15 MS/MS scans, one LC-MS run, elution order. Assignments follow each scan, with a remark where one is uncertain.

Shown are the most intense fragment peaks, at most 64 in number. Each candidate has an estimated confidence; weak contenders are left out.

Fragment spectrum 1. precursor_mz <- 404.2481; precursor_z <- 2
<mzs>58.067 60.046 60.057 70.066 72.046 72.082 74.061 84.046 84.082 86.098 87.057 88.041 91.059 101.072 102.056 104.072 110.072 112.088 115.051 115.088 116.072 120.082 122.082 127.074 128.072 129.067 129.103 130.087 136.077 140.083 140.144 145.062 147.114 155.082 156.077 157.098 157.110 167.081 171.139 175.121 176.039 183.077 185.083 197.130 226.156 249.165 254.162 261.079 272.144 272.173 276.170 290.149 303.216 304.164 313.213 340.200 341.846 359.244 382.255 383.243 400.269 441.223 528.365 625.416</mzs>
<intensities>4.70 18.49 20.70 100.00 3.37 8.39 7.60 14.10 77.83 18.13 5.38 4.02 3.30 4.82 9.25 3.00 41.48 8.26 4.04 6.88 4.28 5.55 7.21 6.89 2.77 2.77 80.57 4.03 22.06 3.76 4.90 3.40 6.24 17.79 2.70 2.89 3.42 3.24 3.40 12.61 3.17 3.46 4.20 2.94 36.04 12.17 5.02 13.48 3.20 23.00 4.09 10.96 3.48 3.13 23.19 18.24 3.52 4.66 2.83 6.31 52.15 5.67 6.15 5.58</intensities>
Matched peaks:
147.114  y1
303.216  y2
400.269  y3
528.365  y4
625.416  y5
313.213  y5++
183.077  b2
129.103  y1-H2O
130.087  y1-NH3
383.243  y3-NH3
84.046  a1
155.082  a2
70.066  P immonium
84.082  K-NH3 immonium
101.072  Q immonium
112.088  R-NH3 immonium
Leading candidate: (pyro)-QAPKPRK, probability 0.85
Mods: cyclisation to pyroglutamate on the N-terminus; Explained intensity: 50%; Bonds covered: 5 of 6; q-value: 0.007; Organism: Homo sapiens; Measured neutral mass: 806.482 Da

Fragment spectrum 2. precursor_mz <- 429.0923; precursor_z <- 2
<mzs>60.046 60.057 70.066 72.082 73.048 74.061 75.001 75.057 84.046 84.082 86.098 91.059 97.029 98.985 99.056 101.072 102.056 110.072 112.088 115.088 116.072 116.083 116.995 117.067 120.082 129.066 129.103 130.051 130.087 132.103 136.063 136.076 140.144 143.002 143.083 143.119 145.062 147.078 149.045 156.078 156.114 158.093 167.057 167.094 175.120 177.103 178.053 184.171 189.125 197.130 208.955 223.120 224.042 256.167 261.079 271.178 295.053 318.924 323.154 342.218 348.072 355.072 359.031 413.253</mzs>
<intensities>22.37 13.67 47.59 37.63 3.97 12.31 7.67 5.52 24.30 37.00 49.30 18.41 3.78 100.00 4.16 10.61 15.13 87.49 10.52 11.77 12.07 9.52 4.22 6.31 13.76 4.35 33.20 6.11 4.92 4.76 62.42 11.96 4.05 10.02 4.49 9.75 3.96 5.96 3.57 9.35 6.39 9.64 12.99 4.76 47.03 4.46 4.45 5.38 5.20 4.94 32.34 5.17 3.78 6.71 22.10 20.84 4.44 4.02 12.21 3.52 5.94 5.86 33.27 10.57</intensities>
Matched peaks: none
Leading candidate: none found
Measured neutral mass: 856.170 Da

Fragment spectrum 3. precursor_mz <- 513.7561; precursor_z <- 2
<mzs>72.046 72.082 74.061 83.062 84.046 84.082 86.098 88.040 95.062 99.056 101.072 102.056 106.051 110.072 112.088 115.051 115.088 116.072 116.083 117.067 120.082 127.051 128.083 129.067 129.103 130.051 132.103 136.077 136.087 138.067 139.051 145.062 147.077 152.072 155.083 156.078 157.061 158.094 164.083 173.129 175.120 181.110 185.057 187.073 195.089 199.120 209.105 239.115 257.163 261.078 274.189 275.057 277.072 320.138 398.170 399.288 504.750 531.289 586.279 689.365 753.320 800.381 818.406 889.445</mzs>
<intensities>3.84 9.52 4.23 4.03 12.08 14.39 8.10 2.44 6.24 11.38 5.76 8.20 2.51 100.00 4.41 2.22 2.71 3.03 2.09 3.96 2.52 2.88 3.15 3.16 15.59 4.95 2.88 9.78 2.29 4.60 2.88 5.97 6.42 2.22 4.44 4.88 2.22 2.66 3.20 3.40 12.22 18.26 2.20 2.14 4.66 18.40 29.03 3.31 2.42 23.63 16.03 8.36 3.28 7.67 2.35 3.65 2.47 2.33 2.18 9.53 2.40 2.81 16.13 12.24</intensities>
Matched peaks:
175.120  y1
274.189  y2
531.289  y5
689.365  y7
818.406  y8
889.445  y9
209.105  b2
753.320  b8
158.094  y1-NH3
257.163  y2-NH3
320.138  b3-H2O
181.110  a2
504.750  precursor-H2O++
101.072  internal-AG-CO
129.067  internal-AG
72.082  V immonium
84.046  E-H2O immonium
102.056  E immonium
110.072  H immonium
112.088  R-NH3 immonium
Leading candidate: HAESAGAEVR, probability 0.99
Mods: none; Explained intensity: 54%; Bonds covered: 6 of 9; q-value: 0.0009; Organism: Mycolicibacterium smegmatis; Measured neutral mass: 1025.498 Da

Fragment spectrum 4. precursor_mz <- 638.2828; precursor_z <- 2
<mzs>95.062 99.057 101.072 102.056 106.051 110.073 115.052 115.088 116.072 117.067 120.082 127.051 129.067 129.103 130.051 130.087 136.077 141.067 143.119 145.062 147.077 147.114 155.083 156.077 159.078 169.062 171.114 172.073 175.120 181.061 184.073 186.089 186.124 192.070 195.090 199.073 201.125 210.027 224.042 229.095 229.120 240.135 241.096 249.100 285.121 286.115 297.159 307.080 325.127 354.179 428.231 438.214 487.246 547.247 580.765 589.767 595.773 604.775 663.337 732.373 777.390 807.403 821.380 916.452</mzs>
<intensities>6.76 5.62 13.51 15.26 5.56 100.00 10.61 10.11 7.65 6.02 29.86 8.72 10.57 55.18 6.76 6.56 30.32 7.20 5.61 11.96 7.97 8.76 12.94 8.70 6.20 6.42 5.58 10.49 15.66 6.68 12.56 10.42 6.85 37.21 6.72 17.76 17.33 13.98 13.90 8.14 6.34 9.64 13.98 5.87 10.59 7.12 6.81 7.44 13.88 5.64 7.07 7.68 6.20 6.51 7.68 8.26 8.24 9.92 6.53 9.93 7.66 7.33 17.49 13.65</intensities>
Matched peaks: none
Leading candidate: not identified
Measured neutral mass: 1274.551 Da

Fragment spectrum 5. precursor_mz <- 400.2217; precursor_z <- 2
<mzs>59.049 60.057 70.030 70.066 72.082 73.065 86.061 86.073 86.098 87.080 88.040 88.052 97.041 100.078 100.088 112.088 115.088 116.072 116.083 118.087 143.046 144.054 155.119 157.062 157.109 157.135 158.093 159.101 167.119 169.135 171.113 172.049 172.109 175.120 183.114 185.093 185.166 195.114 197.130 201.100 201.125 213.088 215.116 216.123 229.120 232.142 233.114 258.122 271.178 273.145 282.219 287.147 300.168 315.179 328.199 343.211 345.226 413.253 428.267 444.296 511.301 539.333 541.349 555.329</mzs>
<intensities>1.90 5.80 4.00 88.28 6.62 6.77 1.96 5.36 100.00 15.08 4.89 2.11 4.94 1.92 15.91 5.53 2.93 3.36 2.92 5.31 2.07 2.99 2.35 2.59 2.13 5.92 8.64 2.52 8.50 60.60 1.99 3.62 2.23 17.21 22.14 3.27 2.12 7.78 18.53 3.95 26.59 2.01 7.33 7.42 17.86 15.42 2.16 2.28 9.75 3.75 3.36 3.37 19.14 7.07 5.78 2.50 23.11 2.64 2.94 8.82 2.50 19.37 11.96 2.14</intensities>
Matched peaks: none
Leading candidate: no reliable match
Measured neutral mass: 798.429 Da

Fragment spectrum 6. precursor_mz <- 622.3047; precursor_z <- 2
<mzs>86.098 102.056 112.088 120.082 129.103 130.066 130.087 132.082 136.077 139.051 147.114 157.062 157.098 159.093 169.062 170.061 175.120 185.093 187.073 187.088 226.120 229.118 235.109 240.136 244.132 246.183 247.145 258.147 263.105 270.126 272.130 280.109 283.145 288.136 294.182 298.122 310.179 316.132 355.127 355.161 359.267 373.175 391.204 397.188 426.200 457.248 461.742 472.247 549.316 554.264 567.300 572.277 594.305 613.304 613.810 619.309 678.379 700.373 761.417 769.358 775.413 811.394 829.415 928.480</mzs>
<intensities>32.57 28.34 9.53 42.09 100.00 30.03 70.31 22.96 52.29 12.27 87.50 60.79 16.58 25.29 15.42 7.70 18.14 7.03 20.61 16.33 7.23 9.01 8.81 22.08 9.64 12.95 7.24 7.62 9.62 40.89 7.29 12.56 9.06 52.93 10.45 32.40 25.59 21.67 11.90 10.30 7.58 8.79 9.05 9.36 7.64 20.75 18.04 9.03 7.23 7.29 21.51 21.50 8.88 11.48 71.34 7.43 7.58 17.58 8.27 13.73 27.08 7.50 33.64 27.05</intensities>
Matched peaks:
147.114  y1
310.179  y2
457.248  y3
572.277  y4
700.373  y5
829.415  y6
928.480  y7
316.132  b2
129.103  y1-H2O
130.087  y1-NH3
554.264  y4-H2O
298.122  b2-H2O
397.188  b3-H2O
769.358  b6-H2O
102.056  a1
288.136  a2
613.304  precursor-H2O++
229.118  internal-VE
235.109  internal-DF-CO
240.136  internal-EK-H2O
244.132  internal-KD
258.147  internal-EK
263.105  internal-DF
355.161  internal-EKD-H2O
373.175  internal-EKD
472.247  internal-VEKD
120.082  F immonium
136.077  Y immonium
159.093  W immonium
Leading candidate: EWVEKDFYK, probability 0.90
Mods: none; Explained intensity: 57%; Bonds covered: 7 of 8; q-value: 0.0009; Organism: Mycolicibacterium smegmatis; Measured neutral mass: 1242.595 Da

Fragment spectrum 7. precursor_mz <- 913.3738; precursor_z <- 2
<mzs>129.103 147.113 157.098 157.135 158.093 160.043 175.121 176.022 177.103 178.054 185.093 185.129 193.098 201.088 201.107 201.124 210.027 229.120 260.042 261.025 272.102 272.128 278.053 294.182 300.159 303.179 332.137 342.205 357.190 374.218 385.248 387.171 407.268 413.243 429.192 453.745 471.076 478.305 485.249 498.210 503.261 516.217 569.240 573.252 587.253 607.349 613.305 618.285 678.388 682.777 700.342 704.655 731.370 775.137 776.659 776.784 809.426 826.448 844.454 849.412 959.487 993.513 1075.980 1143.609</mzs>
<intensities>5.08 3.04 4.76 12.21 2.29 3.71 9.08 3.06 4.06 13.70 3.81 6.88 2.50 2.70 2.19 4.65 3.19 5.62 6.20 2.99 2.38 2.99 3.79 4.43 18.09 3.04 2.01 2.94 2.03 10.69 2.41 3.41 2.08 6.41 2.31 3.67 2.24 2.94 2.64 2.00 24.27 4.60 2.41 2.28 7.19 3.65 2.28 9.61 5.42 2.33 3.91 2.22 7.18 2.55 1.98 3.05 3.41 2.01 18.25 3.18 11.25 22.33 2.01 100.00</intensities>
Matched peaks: none
Leading candidate: unidentified
Measured neutral mass: 1824.733 Da

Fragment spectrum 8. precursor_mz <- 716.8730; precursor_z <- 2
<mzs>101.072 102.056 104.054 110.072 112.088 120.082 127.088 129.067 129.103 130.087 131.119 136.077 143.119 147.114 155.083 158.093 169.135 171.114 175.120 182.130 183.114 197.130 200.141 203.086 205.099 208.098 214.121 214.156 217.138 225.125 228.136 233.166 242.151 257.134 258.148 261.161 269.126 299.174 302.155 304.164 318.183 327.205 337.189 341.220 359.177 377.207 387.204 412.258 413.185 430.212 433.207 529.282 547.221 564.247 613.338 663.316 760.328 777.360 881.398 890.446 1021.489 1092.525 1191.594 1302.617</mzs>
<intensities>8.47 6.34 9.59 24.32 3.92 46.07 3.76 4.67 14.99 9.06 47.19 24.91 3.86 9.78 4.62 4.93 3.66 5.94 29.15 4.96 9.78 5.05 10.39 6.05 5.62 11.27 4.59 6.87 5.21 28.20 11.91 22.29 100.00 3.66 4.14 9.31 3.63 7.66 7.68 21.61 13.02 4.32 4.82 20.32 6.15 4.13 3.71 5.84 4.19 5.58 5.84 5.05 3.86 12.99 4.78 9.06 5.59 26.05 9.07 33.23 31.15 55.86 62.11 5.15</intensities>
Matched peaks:
175.120  y1
304.164  y2
433.207  y3
564.247  y4
663.316  y5
777.360  y6
890.446  y7
1021.489  y8
1092.525  y9
1191.594  y10
242.151  b2
341.220  b3
412.258  b4
158.093  y1-NH3
547.221  y4-NH3
760.328  y6-NH3
1302.617  y11-NH3
225.125  b2-NH3
214.156  a2
143.119  internal-VA-CO
171.114  internal-VA
200.141  internal-QV-CO
203.086  internal-AM
214.121  internal-NV
228.136  internal-QV
299.174  internal-QVA
302.155  internal-VAM
327.205  internal-LNV
359.177  internal-MLN
430.212  internal-QVAM
101.072  Q immonium
102.056  E immonium
104.054  M immonium
112.088  R-NH3 immonium
Leading candidate: IQVAMLNVMEER, probability 0.99
Mods: none; Explained intensity: 64%; Bonds covered: 10 of 11; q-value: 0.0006; Measured neutral mass: 1431.731 Da

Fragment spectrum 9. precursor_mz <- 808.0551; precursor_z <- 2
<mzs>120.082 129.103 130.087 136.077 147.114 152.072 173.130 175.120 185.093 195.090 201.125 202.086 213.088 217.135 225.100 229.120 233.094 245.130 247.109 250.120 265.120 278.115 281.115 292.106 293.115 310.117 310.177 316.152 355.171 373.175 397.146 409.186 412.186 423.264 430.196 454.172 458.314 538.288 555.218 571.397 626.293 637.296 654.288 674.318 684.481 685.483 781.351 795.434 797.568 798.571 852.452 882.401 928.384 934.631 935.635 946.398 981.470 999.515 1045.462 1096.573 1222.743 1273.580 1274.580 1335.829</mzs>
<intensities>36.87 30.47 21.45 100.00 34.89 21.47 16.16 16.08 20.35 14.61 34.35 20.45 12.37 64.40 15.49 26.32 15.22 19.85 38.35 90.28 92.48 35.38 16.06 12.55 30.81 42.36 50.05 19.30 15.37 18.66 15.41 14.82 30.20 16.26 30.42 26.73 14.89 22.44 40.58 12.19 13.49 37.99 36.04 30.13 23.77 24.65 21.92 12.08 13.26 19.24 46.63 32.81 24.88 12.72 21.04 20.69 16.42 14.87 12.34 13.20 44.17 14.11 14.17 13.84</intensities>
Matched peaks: none
Leading candidate: unassigned
Measured neutral mass: 1614.096 Da

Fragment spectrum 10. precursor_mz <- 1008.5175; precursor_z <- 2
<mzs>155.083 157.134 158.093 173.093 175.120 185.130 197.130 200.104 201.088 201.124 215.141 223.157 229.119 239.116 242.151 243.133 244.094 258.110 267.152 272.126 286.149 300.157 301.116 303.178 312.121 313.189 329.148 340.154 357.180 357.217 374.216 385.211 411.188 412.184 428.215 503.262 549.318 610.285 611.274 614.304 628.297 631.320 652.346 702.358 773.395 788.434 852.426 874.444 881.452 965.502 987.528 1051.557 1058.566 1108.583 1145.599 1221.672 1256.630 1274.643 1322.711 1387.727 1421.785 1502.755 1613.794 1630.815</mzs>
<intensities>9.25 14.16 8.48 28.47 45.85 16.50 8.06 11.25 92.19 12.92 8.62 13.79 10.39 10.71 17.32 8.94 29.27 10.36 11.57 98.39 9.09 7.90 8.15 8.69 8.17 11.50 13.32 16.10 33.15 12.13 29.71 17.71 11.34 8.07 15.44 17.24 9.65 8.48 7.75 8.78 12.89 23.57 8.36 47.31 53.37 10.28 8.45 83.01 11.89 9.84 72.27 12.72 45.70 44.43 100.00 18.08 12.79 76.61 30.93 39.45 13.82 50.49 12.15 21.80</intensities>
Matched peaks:
175.120  y1
303.178  y2
374.216  y3
503.262  y4
631.320  y5
702.358  y6
773.395  y7
874.444  y8
987.528  y9
1058.566  y10
1145.599  y11
1274.643  y12
1387.727  y13
1502.755  y14
1630.815  y15
201.088  b2
272.126  b3
385.211  b4
628.297  b6
158.093  y1-NH3
286.149  y2-NH3
1256.630  y12-H2O
1613.794  y15-NH3
610.285  b6-H2O
611.274  b6-NH3
173.093  a2
357.217  a4
157.134  internal-AL-CO
185.130  internal-AL
197.130  internal-LT-H2O
200.104  internal-AQ
201.124  internal-DL-CO
215.141  internal-LT
229.119  internal-DL
242.151  internal-LQ
244.094  internal-QD
258.110  internal-QE
313.189  internal-ALQ
329.148  internal-AQE
357.180  internal-LQD
428.215  internal-ALQD
Leading candidate: AEALQDLESALTAAQEAQR with an M+1 precursor, probability 0.90
Mods: none; Explained intensity: 81%; Bonds covered: 17 of 18; Measured neutral mass: 2015.020 Da (M+1 peak)

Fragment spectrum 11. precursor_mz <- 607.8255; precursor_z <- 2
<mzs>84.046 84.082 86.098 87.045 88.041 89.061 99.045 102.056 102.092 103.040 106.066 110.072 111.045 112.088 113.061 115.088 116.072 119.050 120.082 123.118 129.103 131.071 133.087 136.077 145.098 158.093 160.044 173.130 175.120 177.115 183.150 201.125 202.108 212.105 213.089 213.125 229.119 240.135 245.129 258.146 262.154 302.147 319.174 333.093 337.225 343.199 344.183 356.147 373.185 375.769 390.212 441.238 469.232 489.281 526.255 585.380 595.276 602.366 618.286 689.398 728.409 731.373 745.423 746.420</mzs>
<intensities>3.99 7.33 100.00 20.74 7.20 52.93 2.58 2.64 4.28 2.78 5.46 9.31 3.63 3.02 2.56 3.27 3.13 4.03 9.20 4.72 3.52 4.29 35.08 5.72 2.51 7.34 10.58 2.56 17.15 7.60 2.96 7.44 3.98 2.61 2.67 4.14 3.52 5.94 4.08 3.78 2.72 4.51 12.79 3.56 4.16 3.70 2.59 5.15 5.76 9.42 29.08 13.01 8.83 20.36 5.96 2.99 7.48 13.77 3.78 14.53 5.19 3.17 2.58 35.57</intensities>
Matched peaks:
175.120  y1
262.154  y2
390.212  y4
689.398  y7
356.147  b3
526.255  b5
158.093  y1-NH3
245.129  y2-NH3
373.185  y4-NH3
88.041  D immonium
112.088  R-NH3 immonium
Leading candidate: (ac)-DTPVAVVTGASR, probability 0.25
Measured neutral mass: 1213.636 Da

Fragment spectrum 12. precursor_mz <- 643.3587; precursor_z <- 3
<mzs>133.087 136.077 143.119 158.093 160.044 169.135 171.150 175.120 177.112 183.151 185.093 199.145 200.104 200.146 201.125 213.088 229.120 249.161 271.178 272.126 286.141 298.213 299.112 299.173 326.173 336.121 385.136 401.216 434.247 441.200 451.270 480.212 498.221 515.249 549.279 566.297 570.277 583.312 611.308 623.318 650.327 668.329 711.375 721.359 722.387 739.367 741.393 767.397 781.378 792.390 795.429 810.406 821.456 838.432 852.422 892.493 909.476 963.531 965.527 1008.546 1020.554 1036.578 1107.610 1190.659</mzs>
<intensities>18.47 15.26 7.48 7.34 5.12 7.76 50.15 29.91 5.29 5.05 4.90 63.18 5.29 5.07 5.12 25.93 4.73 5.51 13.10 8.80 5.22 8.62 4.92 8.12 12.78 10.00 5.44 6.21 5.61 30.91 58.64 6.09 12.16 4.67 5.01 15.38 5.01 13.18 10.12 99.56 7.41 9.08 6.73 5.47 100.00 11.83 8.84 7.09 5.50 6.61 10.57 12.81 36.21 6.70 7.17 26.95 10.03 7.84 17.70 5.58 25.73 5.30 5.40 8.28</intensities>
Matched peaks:
175.120  y1
451.270  y3
566.297  y4
623.318  y5
722.387  y6
821.456  y7
892.493  y8
963.531  y9
1020.554  y10
1190.659  y12
767.397  y15++
199.145  b2
298.213  b3
795.429  b8
965.527  b10
1036.578  b11
1107.610  b12
158.093  y1-NH3
271.178  y2-NH3
434.247  y3-NH3
171.150  a2
185.093  internal-PD-CO
200.104  internal-GAA
201.125  internal-DL-CO
213.088  internal-PD
229.120  internal-DL
272.126  internal-VGD
286.141  internal-LDG
299.173  internal-GLGA
326.173  internal-PDL
336.121  internal-GDY
441.200  internal-PDLD
498.221  internal-PDLDG
611.308  internal-PDLDGL
136.077  Y immonium
200.146  b2 13C
Leading candidate: VVVPDLDGLGAAVVGDYLR, probability 0.99
Mods: none; Explained intensity: 79%; Bonds covered: 14 of 18; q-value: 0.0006; Organism: Mycolicibacterium smegmatis; Measured neutral mass: 1927.054 Da

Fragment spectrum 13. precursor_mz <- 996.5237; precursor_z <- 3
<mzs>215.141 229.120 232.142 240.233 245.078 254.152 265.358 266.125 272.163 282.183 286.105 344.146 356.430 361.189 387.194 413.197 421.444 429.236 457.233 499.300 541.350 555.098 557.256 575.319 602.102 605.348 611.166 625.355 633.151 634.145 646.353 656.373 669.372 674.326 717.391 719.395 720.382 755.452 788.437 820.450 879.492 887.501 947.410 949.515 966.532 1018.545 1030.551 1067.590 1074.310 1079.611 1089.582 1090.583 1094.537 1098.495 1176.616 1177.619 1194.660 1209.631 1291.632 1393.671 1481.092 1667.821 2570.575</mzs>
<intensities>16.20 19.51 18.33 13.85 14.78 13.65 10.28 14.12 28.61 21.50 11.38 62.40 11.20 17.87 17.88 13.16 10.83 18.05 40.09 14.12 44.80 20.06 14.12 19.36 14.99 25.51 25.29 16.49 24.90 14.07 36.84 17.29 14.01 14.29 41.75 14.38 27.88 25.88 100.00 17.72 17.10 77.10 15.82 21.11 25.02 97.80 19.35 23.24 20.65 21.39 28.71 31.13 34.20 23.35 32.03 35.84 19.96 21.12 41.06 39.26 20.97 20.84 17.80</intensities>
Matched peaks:
232.142  y2
605.348  y5
720.382  y6
1094.537  y9
1209.631  y20++
229.120  b2
344.146  b3
457.233  b4
669.372  b6
1194.660  b10
1667.821  b14
541.350  y5-CH4SO
656.373  y6-CH4SO
1177.619  b10-NH3
429.236  a4
413.197  internal-FHQ
Leading candidate: IDDIIVFHQLTQDEIIQM(ox)VDLM(ox)IGR, probability 0.90
Mods: oxidation on M18 and oxidation on M22; Explained intensity: 27%; Bonds covered: 11 of 24; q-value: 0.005; Organism: Mycolicibacterium smegmatis; Measured neutral mass: 2986.549 Da

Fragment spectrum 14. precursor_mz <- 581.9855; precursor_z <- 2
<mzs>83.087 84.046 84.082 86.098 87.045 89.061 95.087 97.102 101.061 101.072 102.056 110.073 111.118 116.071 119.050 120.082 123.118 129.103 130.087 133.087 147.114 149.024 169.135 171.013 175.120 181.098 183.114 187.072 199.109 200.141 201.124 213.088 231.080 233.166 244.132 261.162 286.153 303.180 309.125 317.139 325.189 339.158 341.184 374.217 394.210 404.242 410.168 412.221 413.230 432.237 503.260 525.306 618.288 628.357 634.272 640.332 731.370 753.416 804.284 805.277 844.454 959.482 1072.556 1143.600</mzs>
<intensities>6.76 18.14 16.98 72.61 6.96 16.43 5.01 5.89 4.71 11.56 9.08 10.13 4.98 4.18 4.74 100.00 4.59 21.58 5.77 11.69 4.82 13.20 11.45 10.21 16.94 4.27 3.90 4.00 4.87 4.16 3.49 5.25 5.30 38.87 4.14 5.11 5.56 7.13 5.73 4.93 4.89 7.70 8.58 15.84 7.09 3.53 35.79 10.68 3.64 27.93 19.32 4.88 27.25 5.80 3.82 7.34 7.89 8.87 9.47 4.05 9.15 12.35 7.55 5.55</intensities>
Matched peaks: none
Leading candidate: unassigned
Measured neutral mass: 1161.956 Da
Seems to contain ions of: FLPDKAIDLIDEAGAR (3+, m/z 581.98): y1 175.120, y3 303.180, y4 374.217, y5 503.260, y6 618.288, y7 731.370, y8 844.454, y9 959.482, y11 1143.600

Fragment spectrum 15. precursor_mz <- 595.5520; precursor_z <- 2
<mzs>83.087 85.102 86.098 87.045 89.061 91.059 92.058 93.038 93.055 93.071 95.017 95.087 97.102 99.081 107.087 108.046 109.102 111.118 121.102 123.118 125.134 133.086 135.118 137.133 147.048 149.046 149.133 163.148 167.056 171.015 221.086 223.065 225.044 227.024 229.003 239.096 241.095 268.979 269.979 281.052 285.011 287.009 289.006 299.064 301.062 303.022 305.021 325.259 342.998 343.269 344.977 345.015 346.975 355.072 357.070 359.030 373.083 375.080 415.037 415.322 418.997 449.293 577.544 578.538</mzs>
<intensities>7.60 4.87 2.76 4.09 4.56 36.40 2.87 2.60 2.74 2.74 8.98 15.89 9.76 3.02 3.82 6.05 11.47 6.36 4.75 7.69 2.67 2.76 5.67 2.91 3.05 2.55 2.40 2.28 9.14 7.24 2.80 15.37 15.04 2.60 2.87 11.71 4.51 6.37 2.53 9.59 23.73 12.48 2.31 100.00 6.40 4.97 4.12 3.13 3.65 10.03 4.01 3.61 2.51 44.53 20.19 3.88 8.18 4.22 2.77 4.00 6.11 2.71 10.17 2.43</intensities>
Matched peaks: none
Leading candidate: unidentified
Measured neutral mass: 1189.089 Da

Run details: Organism: Mycolicibacterium smegmatis MC2 155. Conditions of this sample: strain: MC2155; treatment: anti-FLAG co-immunoprecipitation. Digestion: trypsin. Instrument of acquisition: Q Exactive.